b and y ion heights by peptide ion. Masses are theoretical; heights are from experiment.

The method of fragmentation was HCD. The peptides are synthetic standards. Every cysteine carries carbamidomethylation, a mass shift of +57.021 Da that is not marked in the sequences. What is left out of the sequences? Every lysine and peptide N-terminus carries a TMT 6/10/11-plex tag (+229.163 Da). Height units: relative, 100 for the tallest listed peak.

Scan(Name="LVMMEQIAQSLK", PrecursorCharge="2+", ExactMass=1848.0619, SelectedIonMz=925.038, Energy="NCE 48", MZ=[343.254, 376.276, 442.323, 489.360, 573.363, 576.392, 704.404, 775.488, 833.446, 888.572, 961.505, 1074.589], I=[100.0, 27.0, 54.0, 7.0, 31.0, 8.0, 13.0, 4.0, 14.0, 1.0, 10.0, 1.0], ion=["b1", "y1", "b2", "y2", "b3", "y3", "b4", "y5", "b5", "y6", "b6", "b7"])

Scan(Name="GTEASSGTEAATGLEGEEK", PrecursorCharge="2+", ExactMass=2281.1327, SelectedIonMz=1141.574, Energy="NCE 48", MZ=[287.192, 376.276, 388.239, 505.318, 517.282, 588.319, 634.361, 675.351, 691.382, 762.383, 819.405, 820.425, 920.452, 1049.495, 1120.532], I=[35.0, 39.0, 38.0, 17.0, 100.0, 43.0, 6.0, 30.0, 16.0, 18.0, 17.0, 8.0, 11.0, 20.0, 9.0], ion=["b1", "y1", "b2", "y2", "b3", "b4", "y3", "b5", "y4", "b6", "b7", "y5", "b8", "b9", "b10"])

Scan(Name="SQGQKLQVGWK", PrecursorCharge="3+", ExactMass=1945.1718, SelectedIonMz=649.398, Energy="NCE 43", MZ=[317.202, 376.276, 445.261, 480.297, 494.303, 502.282, 550.845, 562.355, 614.874, 619.377, 630.341, 658.926, 664.409, 692.919, 718.445, 722.956, 751.466, 785.959, 815.496, 846.503, 959.588, 987.599, 1100.683, 1228.741], I=[53.0, 100.0, 37.0, 45.0, 54.0, 21.0, 43.0, 32.0, 65.0, 100.0, 40.0, 5.0, 13.0, 13.0, 42.0, 2.0, 6.0, 3.0, 4.0, 19.0, 17.0, 8.0, 4.0, 6.0], ion=["b1", "y1", "b2", "y6^2+", "b5^2+", "b3", "b6^2+", "y2", "b7^2+", "y3", "b4", "y7^2+", "b8^2+", "b9^2+", "y4", "y8^2+", "y9^2+", "b10^2+", "y10^2+", "y5", "y6", "b5", "b6", "b7"])

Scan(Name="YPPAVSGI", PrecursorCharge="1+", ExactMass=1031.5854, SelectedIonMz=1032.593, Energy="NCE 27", MZ=[393.234, 490.286, 543.314, 640.366, 658.376, 757.445, 844.477, 901.498], I=[23.0, 6.0, 3.0, 100.0, 8.0, 12.0, 5.0, 2.0], ion=["b1", "b2", "y6", "y7", "b4", "b5", "b6", "b7"])

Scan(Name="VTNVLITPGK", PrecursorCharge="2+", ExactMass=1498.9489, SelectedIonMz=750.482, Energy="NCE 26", MZ=[329.239, 376.276, 430.286, 433.297, 530.350, 544.329, 631.398, 643.398, 744.482, 756.482, 857.566, 869.566, 956.634, 970.613, 1070.677, 1124.688, 1171.725], I=[37.0, 8.0, 15.0, 3.0, 100.0, 22.0, 74.0, 48.0, 36.0, 49.0, 41.0, 56.0, 8.0, 58.0, 8.0, 3.0, 27.0], ion=["b1", "y1", "b2", "y2", "y3", "b3", "y4", "b4", "y5", "b5", "y6", "b6", "y7", "b7", "y8", "b9", "y9"])

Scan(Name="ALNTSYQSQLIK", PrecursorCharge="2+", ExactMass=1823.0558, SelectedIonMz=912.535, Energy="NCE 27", MZ=[301.207, 376.276, 414.291, 489.360, 528.334, 602.444, 629.382, 716.414, 730.502, 762.435, 817.534, 879.477, 945.593, 1007.536, 1094.568, 1108.656, 1195.688, 1222.627, 1296.736, 1335.711, 1410.779, 1448.795, 1523.863], I=[31.0, 100.0, 33.0, 30.0, 20.0, 18.0, 16.0, 13.0, 8.0, 2.0, 16.0, 12.0, 9.0, 10.0, 3.0, 6.0, 7.0, 5.0, 4.0, 7.0, 5.0, 10.0, 2.0], ion=["b1", "y1", "b2", "y2", "b3", "y3", "b4", "b5", "y4", "y11^2+", "y5", "b6", "y6", "b7", "b8", "y7", "y8", "b9", "y9", "b10", "y10", "b11", "y11"])

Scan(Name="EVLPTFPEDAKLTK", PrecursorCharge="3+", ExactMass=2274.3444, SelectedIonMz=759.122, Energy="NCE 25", MZ=[359.213, 376.276, 458.281, 474.336, 477.323, 509.855, 567.368, 571.365, 590.407, 680.416, 753.950, 769.466, 804.474, 843.479, 853.000, 900.021, 909.542, 916.534, 950.545, 959.077, 1142.630, 1257.656, 1359.825], I=[15.0, 5.0, 16.0, 5.0, 6.0, 100.0, 16.0, 36.0, 6.0, 23.0, 6.0, 3.0, 3.0, 10.0, 74.0, 13.0, 21.0, 11.0, 8.0, 17.0, 6.0, 33.0, 3.0], ion=["b1", "y1", "b2", "y4^2+", "y2", "y5^2+", "y6^2+", "b3", "y3", "y8^2+", "y9^2+", "b5", "y10^2+", "b11^2+", "y11^2+", "b12^2+", "y12^2+", "b6", "b13^2+", "y13^2+", "b8", "b9", "y8"])

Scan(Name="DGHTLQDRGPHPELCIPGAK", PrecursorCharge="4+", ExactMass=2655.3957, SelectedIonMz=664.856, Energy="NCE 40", MZ=[270.142, 301.197, 320.666, 345.197, 376.276, 402.219, 403.877, 436.228, 447.313, 481.915, 504.334, 539.278, 557.280, 576.802, 594.974, 601.387, 605.312, 640.325, 653.839, 714.471, 722.368, 753.409, 835.416, 881.468, 891.958, 996.495, 1116.628], I=[5.0, 21.0, 6.0, 8.0, 23.0, 4.0, 2.0, 2.0, 11.0, 11.0, 39.0, 4.0, 26.0, 2.0, 6.0, 100.0, 5.0, 4.0, 3.0, 4.0, 78.0, 3.0, 13.0, 2.0, 7.0, 7.0, 2.0], ion=["b3^2+", "y4^2+", "b4^2+", "b1", "y1", "b2", "b9^3+", "b10^3+", "y2", "b11^3+", "y3", "b3", "b13^3+", "b8^2+", "b14^3+", "y4", "b9^2+", "b4", "b10^2+", "y5", "b11^2+", "b5", "b13^2+", "b6", "b14^2+", "b7", "y8"])

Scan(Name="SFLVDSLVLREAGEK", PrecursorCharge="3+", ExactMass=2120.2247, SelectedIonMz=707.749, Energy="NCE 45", MZ=[253.163, 317.202, 376.276, 459.764, 464.271, 505.318, 516.306, 562.340, 565.840, 577.355, 622.382, 633.377, 665.898, 676.423, 680.414, 723.412, 744.935, 762.419, 772.946, 791.450, 829.488, 873.485, 878.482, 903.022, 918.521, 991.566, 1031.605, 1090.635, 1130.673, 1203.719, 1243.757, 1330.789, 1445.816, 1544.885], I=[14.0, 69.0, 47.0, 4.0, 78.0, 13.0, 2.0, 35.0, 2.0, 93.0, 3.0, 41.0, 38.0, 37.0, 9.0, 6.0, 2.0, 38.0, 5.0, 100.0, 5.0, 4.0, 75.0, 3.0, 4.0, 28.0, 4.0, 14.0, 4.0, 5.0, 2.0, 7.0, 4.0, 4.0], ion=["y2^2+", "b1", "y1", "y6^2+", "b2", "y2", "y7^2+", "y3", "y8^2+", "b3", "y9^2+", "y4", "y10^2+", "b4", "b10^2+", "y11^2+", "b11^2+", "y5", "y12^2+", "b5", "y13^2+", "b14^2+", "b6", "y14^2+", "y6", "b7", "y7", "b8", "y8", "b9", "y9", "y10", "y11", "y12"])

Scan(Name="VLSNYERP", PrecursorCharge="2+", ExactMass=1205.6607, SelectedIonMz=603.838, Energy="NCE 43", MZ=[116.071, 272.172, 329.239, 401.214, 442.323, 529.355, 546.306, 564.278, 643.398, 678.321, 765.353, 806.461, 878.437, 935.504], I=[49.0, 52.0, 96.0, 7.0, 60.0, 45.0, 10.0, 9.0, 100.0, 7.0, 18.0, 21.0, 29.0, 20.0], ion=["y1", "y2", "b1", "y3", "b2", "b3", "b7^2+", "y4", "b4", "y5", "y6", "b5", "y7", "b6"])